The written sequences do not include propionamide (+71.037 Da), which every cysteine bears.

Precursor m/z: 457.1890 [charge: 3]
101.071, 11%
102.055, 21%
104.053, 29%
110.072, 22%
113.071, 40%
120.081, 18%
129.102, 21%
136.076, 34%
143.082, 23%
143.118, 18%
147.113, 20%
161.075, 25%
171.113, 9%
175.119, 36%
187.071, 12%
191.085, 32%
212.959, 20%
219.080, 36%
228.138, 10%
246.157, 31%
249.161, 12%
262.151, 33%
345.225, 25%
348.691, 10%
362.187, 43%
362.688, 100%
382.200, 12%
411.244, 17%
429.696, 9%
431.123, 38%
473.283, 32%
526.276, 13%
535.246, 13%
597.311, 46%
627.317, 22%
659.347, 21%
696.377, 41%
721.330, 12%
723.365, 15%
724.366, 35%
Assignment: EGDM[Oxidation]MMGEQVAR
Confidence: 90%
Monoisotopic mass: 1368.5472 Da
Precursor error: -1.5 ppm
Share of listed intensity explained: 25%
Bond coverage: 6 of 11
Protein: Prostaglandin reductase 1 (PTGR1, Q3SZJ4)
Residues: 59-70
Precursor neutral mass: 1368.545 Da
Order not fixed by the main ion series: E1-G2, D3-M6, G7-E8
Peak identities: 101.071 = immonium Q, 102.055 = a1, 104.053 = immonium M, 175.119 = y1, 187.071 = b2, 246.157 = y2, 345.225 = y3, 431.123 = b4-H2O, 473.283 = y4, 659.347 = y6

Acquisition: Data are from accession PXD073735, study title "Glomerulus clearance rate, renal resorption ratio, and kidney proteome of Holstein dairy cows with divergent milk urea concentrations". This sample is of Bos taurus origin. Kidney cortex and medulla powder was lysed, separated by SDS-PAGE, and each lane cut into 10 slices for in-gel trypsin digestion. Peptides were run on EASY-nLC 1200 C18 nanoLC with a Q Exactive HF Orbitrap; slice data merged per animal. Conditions of this sample: strain: German Holstein; material: kidney cortex and medulla; medium: total mixed ration, 15% crude protein. The digestion used trypsin. Instrument used: Q Exactive HF.